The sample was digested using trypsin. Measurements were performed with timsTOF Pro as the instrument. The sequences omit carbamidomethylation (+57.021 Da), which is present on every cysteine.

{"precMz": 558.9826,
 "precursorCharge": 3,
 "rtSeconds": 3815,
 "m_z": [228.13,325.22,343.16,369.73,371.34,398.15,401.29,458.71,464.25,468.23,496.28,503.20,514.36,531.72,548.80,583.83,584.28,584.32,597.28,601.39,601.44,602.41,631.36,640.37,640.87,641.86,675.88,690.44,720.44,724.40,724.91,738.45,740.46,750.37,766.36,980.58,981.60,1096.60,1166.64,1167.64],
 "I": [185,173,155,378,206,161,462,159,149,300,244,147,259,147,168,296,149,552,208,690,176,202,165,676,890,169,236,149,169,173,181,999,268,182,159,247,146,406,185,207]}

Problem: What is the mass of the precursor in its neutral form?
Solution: That works out to 1673.926 Da: (m/z − 1.00728) × 3.

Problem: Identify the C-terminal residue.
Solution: R, arginine.

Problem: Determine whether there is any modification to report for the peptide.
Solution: No.

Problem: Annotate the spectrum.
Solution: 401.29 y3, 514.36 y4, 601.39 y5, 738.45 y6, 369.73 y6 2+, 980.58 y8, 1166.64 y10, 583.83 y10 2+, 640.37 y11 2+, 675.88 y12 2+, 724.40 y13 2+, 228.13 b2, 720.44 y6-H2O, 631.36 y11-H2O 2+, 597.28 int PALADE, 640.87 y11 2+ isotope, 724.91 y13 2+ isotope, 1167.64 y10 isotope

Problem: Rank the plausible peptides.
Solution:
1. LNPALADELHSLLIR [99%]